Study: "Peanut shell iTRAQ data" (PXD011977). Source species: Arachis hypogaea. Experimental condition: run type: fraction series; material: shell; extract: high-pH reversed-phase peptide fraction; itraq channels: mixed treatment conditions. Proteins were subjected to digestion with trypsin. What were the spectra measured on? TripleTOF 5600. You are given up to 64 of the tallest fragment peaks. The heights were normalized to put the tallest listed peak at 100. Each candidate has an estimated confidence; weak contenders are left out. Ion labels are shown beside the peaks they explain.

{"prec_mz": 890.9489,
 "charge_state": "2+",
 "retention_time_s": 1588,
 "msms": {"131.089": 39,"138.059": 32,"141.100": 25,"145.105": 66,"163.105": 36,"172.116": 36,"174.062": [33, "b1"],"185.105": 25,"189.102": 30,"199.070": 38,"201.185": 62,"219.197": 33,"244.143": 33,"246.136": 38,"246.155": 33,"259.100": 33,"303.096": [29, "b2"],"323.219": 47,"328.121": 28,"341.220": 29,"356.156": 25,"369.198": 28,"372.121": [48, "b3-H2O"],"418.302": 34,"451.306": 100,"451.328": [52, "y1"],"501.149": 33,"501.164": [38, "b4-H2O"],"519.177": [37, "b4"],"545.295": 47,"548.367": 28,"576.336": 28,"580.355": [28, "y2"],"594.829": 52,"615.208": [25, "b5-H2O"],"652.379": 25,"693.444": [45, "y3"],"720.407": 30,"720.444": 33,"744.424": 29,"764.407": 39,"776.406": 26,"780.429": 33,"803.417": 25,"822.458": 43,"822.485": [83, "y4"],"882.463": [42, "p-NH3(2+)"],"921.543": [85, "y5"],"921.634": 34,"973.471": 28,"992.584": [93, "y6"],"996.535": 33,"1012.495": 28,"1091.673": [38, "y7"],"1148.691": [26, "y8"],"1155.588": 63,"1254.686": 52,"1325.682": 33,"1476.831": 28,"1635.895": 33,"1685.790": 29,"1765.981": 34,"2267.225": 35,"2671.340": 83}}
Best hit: (ac)-MESENGVAVEIEK(itraq8)
Est. probability: 99%
Elemental formula: C68[13C]7H125N18[15N]O28S
Calculated mass: 1779.8867 Da
Share of listed intensity explained: 28%
Observed mass: 1779.883 Da